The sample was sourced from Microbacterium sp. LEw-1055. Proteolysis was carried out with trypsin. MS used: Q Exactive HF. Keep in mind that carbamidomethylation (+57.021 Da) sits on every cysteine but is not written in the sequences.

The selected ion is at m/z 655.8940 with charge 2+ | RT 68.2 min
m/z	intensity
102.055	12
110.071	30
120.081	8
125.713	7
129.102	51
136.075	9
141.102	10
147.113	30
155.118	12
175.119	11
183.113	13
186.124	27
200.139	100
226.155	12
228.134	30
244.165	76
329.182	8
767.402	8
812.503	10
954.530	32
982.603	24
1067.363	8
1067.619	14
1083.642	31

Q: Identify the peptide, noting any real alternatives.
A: NLTAVLRGELPK
Conf.: very high, 99%

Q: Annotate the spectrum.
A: 200.139 -> a2, 244.165 -> y2, 129.102 -> y1-H2O, 954.530 -> b9, 1083.642 -> y10, 147.113 -> y1, 228.134 -> b2, 982.603 -> y9, 1067.619 -> b10, 102.055 -> imm(E), 226.155 -> y2-H2O, 812.503 -> y7, 329.182 -> b3

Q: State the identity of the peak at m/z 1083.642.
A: The ion at m/z 1083.642 is y10, corresponding to the last 10 residues (TAVLRGELPK), charge 1+.

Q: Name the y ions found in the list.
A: y1, y2, y7, y9 and y10.